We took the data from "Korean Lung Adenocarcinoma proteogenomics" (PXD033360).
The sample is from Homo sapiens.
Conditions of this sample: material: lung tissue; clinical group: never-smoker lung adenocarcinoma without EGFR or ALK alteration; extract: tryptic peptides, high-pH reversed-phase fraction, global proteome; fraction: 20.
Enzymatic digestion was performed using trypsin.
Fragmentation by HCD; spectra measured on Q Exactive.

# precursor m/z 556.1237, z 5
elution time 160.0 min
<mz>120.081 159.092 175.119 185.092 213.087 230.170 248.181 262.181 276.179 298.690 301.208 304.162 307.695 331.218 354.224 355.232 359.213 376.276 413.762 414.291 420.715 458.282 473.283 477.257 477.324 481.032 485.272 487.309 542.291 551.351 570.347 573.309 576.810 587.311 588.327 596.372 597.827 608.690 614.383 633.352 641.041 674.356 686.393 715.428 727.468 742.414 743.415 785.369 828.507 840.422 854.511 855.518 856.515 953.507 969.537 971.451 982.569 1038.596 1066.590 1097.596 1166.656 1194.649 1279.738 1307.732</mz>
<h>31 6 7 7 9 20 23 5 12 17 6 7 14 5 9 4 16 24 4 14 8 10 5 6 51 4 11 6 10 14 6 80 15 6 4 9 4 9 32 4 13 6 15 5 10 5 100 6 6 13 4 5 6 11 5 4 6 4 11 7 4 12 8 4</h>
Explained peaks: internal-PD-CO 185.092; internal-PD 213.087; whole tag 230.170; y3-H2O^2 298.690; y3^2 307.695; a1 331.218; y4-H2O^2 355.232; b1 359.213; y1 376.276; b2 458.282; y2 477.324; y13^3 570.347; b3 573.309; y3-H2O 596.372; y14^3 608.690; y3 614.383; y15^3 641.041; b4 686.393; y4 727.468; b5 743.415; y5 855.518
Proposed peptide: (tmt)-EVDIGIPDATGRLEILQIHTK(tmt), 98%
Elemental formula: C118[13C]8H212N30[15N]2O37 | Mass error: -2.8 ppm | Backbone bonds with an ion: 13 of 20 | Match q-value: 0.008 | From protein: Transitional endoplasmic reticulum ATPase (VCP, P55072) | Location: 366-386 | Protein's organism: Homo sapiens | Observed mass: 2775.582 Da | Order not fixed by the main ion series: A9-L16